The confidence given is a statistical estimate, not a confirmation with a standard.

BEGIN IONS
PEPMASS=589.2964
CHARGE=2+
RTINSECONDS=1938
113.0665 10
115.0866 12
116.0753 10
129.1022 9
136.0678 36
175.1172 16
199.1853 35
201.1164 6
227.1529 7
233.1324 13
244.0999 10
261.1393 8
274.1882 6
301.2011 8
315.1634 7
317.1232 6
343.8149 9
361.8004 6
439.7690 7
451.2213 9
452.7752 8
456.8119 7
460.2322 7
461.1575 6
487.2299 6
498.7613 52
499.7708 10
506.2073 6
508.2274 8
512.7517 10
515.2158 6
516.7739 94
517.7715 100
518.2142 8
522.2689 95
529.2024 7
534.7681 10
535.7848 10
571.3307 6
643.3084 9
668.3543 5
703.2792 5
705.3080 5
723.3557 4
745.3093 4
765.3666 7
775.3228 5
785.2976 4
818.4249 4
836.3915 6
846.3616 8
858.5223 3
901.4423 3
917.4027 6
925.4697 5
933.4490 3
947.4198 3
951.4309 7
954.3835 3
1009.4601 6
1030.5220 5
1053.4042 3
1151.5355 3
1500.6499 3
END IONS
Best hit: LIDAGADPYSR (firm, 99%)
Modified residues: none | Calculated monoisotopic mass: 1176.5775 Da | Explained intensity: 16% | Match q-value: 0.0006 | Protein: Ankyrin repeat proteins (Cgl0130, Q8NU19) | Location: 121-131 | Protein's organism: Corynebacterium glutamicum | Observed mass: 1176.578 Da
What each peak is:
y1: 175.1172
y4: 522.2689
y7: 765.3666
y8: 836.3915
y9: 951.4309

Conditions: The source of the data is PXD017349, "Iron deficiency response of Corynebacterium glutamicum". The sample was taken from Corynebacterium glutamicum ATCC 13032. Sample conditions: strain: ATCC 13032; genotype: wild type; material: cells; medium: glucose minimal medium; time: late exponential phase; treatment: regular iron; dose: 36 µM iron. The peptides come from proteins digested with trypsin. For these measurements the instrument was TripleTOF 6600.